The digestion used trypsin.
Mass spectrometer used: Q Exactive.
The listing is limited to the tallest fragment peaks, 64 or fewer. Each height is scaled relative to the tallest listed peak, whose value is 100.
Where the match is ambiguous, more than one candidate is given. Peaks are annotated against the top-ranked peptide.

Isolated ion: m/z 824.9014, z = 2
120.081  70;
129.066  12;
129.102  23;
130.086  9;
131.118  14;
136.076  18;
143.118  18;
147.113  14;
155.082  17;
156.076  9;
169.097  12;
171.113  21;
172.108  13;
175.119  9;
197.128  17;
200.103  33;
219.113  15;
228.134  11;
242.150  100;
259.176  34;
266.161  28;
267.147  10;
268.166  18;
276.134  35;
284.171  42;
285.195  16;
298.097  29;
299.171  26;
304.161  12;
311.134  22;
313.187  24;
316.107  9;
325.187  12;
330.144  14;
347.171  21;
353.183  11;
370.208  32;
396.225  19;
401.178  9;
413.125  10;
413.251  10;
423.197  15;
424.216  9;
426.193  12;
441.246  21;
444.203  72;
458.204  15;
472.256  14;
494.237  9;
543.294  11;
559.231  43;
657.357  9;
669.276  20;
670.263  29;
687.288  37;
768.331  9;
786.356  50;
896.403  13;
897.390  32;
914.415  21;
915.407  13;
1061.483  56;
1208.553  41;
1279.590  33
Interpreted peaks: 147.113 [y1+ +K]; 284.171 [y2+ +H]; 444.203 [y3+ +C(+57.02)]; 559.231 [y4+ +D]; 687.288 [y5+ +Q]; 786.356 [y6+ +V]; 914.415 [y7+ +Q]; 1061.483 [y8+ +F]; 1208.553 [y9+ +F]; 1279.590 [y10+ +A]; 129.066 [b2+ +AG]; 242.150 [b3+ +L]; 370.208 [b4+ +Q]; 441.246 [b5+ +A]; 129.102 [y1-H2O+]; 130.086 [y1-NH3+]; 266.161 [y2-H2O+]; 267.147 [y2-NH3+]; 426.193 [y3-H2O+]; 669.276 [y5-H2O+]; 670.263 [y5-NH3+]; 896.403 [y7-H2O+]; 897.390 [y7-NH3+]; 353.183 [b4-NH3+]; 424.216 [b5-NH3+]; 413.251 [a5+]; 143.118 [int(GL-CO)]; 171.113 [int(GL)]; 172.108 [int(QA-CO)]; 200.103 [int(QA)]; 219.113 [int(AF)]; 228.134 [int(QV)]; 276.134 [int(FQ)]; 298.097 [int(C(+57.02)H)]; 299.171 [int(GLQ)]; 313.187 [int(LQA)]; 347.171 [int(QAF)]; 413.125 [int(DC(+57.02)H)]; 494.237 [int(QAFF)]; 120.081 [F immonium]
Top hit: AGLQAFFQVQDC(+57.02)HK
Certainty: confident, 99%
Also possible: nothing close
Mass error: +3.3 ppm | Share of listed intensity explained: 76% | Backbone bonds with an ion: 12 of 13 | Residues whose order the peaks leave open: A1-G2